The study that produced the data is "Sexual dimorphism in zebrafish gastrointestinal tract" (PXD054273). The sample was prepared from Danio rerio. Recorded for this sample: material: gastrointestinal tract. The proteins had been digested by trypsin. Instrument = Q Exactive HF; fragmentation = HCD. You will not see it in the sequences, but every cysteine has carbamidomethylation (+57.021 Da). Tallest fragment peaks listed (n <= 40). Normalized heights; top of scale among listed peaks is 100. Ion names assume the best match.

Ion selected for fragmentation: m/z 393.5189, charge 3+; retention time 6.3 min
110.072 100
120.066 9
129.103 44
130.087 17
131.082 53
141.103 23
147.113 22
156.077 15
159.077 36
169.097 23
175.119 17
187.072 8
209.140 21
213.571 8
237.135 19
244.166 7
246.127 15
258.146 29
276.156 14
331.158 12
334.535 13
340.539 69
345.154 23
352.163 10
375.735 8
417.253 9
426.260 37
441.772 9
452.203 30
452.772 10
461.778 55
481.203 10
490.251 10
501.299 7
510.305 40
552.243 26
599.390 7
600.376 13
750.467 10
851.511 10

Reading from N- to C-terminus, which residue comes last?
Lysine, i.e. K.

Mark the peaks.
mz,ion
110.072,imm(H)
129.103,y1-H2O
130.087,y1-NH3
147.113,y1
209.140,a2
237.135,b2
258.146,y2-H2O
276.156,y2
345.154,b6++
352.163,b3
452.203,b8++
481.203,b4
490.251,y4
552.243,b5

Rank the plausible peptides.
HVDEAHVDEK [99%]

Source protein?
Uncharacterized protein LOC569993 (zgc:162944, B0UYN4), residues 182 to 191.

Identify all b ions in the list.
b2, b3, b4, b5, b6 and b8.